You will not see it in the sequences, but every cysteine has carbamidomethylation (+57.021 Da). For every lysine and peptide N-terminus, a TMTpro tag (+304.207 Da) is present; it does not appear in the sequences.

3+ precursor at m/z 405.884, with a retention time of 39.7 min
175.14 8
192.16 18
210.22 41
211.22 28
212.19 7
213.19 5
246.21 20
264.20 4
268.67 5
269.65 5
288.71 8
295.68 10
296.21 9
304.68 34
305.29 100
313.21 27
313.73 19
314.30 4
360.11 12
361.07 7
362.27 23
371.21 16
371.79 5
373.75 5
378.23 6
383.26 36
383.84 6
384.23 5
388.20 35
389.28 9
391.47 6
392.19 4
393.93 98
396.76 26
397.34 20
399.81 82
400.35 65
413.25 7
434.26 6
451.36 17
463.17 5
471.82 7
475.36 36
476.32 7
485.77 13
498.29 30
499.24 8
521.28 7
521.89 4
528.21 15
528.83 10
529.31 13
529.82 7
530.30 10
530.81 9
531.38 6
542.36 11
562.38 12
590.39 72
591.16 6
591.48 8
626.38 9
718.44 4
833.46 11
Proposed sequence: GLDQDHAR
Match probability: 0.99
Chemical formula: C44[13C]7H83N15[15N]2O17; Calculated mass: 1214.6328 Da; Explained intensity: 30%; Cleavages seen: 7 of 7; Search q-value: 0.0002; Source protein: Tight junction protein 2 (TJP2, Q9UDY2); Order not fixed by the main ion series: none
Labelled peaks:
* 175.14 = y1
* 192.16 = y3²⁺
* 246.21 = y2
* 313.73 = y5²⁺
* 362.27 = b1
* 371.21 = y6²⁺
* 383.26 = y3
* 475.36 = b2
* 476.32 = b2+i
* 485.77 = b6²⁺
* 498.29 = y4
* 499.24 = y4+i
* 521.28 = b7²⁺
* 562.38 = a3
* 590.39 = b3
* 626.38 = y5
* 718.44 = b4
* 833.46 = b5

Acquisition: This one is from Homo sapiens. Sample conditions: material: cultured cells; extract: OOPS interface (RNA-bound proteins); mixed conditions: mesothelioma patient-derived cell lines 7T, 8T, 13T and healthy primary control cells. The sample was digested using trypsin. Mass spectrometer Orbitrap Fusion Lumos, fragmentation CID. Expect fragment mass errors of up to 0.5 m/z.